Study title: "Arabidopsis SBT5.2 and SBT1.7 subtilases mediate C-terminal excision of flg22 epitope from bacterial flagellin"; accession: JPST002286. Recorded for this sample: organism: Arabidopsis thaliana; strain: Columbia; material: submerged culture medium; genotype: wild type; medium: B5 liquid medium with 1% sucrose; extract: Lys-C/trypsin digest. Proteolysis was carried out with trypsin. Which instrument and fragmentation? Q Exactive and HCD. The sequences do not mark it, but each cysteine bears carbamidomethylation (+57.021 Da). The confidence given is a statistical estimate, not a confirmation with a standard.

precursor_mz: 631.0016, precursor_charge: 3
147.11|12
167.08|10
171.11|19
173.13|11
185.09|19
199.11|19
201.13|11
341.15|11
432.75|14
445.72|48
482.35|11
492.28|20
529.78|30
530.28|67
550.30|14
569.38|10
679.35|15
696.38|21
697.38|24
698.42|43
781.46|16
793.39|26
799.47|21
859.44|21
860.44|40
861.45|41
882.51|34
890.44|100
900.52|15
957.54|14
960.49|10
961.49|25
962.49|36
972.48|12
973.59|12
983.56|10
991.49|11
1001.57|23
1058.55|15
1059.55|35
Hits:
1. IRVLSETTTPNEFNAAK (confident)
Modifications: none
Chemical formula: C82H135N23O28
Calculated monoisotopic mass: 1889.9847 Da
Explained intensity: 52%
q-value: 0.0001
Neutral mass: 1889.983 Da
Annotation:
m/z 890.44: y(8)
m/z 445.72: y(8)++
m/z 698.42: b(6)
m/z 882.51: b(8)-H2O
m/z 793.39: y(7)
m/z 1001.57: b(9)
m/z 799.47: b(7)
m/z 492.28: b(9)-H2O++
m/z 199.11: TP internal
m/z 171.11: TP-CO internal
m/z 781.46: b(7)-H2O
m/z 679.35: y(6)
m/z 900.52: b(8)
m/z 550.30: y(5)
m/z 147.11: y(1)
m/z 482.35: b(4)
m/z 341.15: PNE internal
m/z 201.13: y(2)-NH3
m/z 991.49: y(9)
m/z 983.56: b(9)-H2O
m/z 569.38: b(5)